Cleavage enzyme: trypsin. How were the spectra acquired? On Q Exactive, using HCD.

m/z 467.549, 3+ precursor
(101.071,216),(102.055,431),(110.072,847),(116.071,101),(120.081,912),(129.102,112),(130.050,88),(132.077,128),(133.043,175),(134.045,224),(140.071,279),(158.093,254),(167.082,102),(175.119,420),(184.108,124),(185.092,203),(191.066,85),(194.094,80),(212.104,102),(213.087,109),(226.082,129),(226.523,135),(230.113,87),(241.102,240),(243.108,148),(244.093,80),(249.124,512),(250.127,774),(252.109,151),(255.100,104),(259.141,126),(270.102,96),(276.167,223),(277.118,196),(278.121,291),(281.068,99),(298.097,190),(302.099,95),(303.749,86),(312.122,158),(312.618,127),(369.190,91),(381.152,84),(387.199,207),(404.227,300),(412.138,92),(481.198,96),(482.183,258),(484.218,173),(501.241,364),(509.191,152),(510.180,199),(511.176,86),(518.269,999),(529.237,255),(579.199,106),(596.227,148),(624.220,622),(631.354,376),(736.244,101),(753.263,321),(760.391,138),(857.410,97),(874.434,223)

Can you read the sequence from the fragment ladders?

For the precursor at m/z 467.549 in charge state 3+, the neutral mass is 1399.625 Da.

For the y series, read from the C-terminus and start from water plus a proton (19.018):
y1 175.119: +156.101 = R
y2 276.167: +101.048 = T
y3 404.227: +128.060 = Q
y4 518.269: +114.042 = N
y5 631.354: +113.085 = L/I
y6 760.391: +129.037 = E
y7 874.434: +114.043 = N
From the end of the y ladder to the whole peptide (MH+): 526.20 = an unresolved gap

From these steps alone: <526.20>NELNQTR. L is written for L/I.

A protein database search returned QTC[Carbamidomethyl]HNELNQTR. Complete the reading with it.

526.20 = QTC[Carbamidomethyl]H (calculated 526.196)
Whole peptide: calculated 1399.626 Da, measured 1399.625.

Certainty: firm
Peak assignments:
- 518.269: y4
- 110.072: H immonium
- 624.220: b5-NH3
- 102.055: E immonium
- 175.119: y1
- 631.354: y5
- 501.241: y4-NH3
- 753.263: b6-NH3
- 404.227: y3
- 158.093: y1-NH3
- 276.167: y2
- 874.434: y7
- 101.071: a1
- 387.199: y3-NH3
- 510.180: b4-NH3
- 298.097: internal C[Carbamidomethyl]H
- 133.043: C(cam) immonium
- 312.122: b5-H2O++
- 509.191: b4-H2O
- 252.109: internal HN
- 243.108: internal NQ
- 760.391: y6
- 226.082: internal NE-H2O
- 312.618: b5-NH3++
- 259.141: y2-NH3
- 213.087: b2-NH3
- 255.100: b4-H2O++
- 212.104: b2-H2O
- 857.410: y7-NH3
- 270.102: internal C[Carbamidomethyl]H-CO
- 412.138: internal C[Carbamidomethyl]HN
- 230.113: b2
- 381.152: internal HNE
- 244.093: internal NE